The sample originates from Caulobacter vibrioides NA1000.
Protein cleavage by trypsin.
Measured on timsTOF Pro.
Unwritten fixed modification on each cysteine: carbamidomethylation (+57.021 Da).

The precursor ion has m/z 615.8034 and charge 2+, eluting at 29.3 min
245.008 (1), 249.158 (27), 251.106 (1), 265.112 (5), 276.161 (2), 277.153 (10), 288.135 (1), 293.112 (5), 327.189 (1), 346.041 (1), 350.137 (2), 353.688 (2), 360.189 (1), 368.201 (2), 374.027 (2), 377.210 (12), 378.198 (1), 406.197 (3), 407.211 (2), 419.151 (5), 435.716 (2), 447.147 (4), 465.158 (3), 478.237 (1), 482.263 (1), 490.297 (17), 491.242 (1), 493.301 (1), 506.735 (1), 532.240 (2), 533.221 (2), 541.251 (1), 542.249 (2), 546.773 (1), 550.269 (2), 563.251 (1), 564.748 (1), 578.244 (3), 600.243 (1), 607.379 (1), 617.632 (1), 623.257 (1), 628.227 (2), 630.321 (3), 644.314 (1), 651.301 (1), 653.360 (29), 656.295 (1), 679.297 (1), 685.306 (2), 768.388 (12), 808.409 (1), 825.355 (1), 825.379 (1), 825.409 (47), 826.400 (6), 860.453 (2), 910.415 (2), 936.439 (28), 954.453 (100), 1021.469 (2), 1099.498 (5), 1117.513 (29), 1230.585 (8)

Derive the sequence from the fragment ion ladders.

The precursor's neutral mass is 1229.592 Da, given m/z 615.8034 and charge 2+.

From the C-terminus, the y series, with water plus one proton (19.018) as its origin:
y? 377.210: +358.192 = an unresolved gap
y? 490.297: +113.087 = L/I
y? 653.360: +163.063 = Y
y? 768.388: +115.028 = D
y? 825.409: +57.021 = G
y? 954.453: +129.044 = E
y? 1117.513: +163.060 = Y
What is left from the last y ion to MH+: 113.09 = L/I

b ladder (N-terminus first), start = proton (1.007):
b2 277.153: +276.146 = maybe L/I + Y; order not shown
b3 406.197: +129.044 = E
b5 578.244: +172.047 = maybe D + G; order not shown

Putting the steps together: LYEGDYL[358.192]. This is not a full sequence. L = Leu or Ile.

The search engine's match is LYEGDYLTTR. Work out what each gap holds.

TTR weighs 358.196, for the gap of 358.192.
Total: 1229.593 Da calculated, 1229.592 Da from the precursor.

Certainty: 0.99
Peak assignments:
| m/z | ion |
|---|---|
| 954.453 | y8 |
| 825.409 | y7 |
| 653.360 | y5 |
| 1117.513 | y9 |
| 936.439 | y8-H2O |
| 249.158 | a2 |
| 490.297 | y4 |
| 377.210 | y3 |
| 768.388 | y6 |
| 277.153 | b2 |
| 1099.498 | y9-H2O |
| 293.112 | int. YE |
| 406.197 | b3 |
| 578.244 | b5 |
| 465.158 | int. YEGD |
| 350.137 | int. YEG |
| 378.198 | a3 |
| 360.189 | y3-NH3 |